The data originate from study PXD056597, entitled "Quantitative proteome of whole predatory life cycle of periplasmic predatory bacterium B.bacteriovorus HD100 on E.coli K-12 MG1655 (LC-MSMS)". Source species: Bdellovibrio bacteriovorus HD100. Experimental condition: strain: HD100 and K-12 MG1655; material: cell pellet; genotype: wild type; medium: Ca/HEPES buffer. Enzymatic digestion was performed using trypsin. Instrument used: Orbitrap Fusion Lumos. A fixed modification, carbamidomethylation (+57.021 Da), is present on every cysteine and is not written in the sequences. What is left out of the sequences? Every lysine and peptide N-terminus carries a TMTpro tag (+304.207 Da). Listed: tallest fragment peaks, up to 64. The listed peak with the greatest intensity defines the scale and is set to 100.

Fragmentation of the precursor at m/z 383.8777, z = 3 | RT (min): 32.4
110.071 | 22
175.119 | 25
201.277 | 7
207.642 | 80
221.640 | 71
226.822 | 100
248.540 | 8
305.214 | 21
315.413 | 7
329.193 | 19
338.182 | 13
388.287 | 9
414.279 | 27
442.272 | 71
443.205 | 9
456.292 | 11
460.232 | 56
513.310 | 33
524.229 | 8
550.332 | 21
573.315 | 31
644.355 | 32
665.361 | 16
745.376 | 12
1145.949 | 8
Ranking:
1) HALMAM(ox)R (0.55)
2) HALM(ox)AMR (0.40)
Localization is not certain.
Protein match: Tryptophan 2,3-dioxygenase (kynA, Q6MM37)
Residues: 295-301
Taxon: Bdellovibrio bacteriovorus
Neutral mass: 1148.611 Da
Peak annotations, assuming the first: 110.071 imm. H, 175.119 y1, 221.640 b1 2+, 305.214 cleaved tag, 329.193 y3-CH4SO, 414.279 a1, 442.272 b1, 460.232 y4-CH4SO, 513.310 b2, 524.229 y4, 573.315 y5-CH4SO, 644.355 y6-CH4SO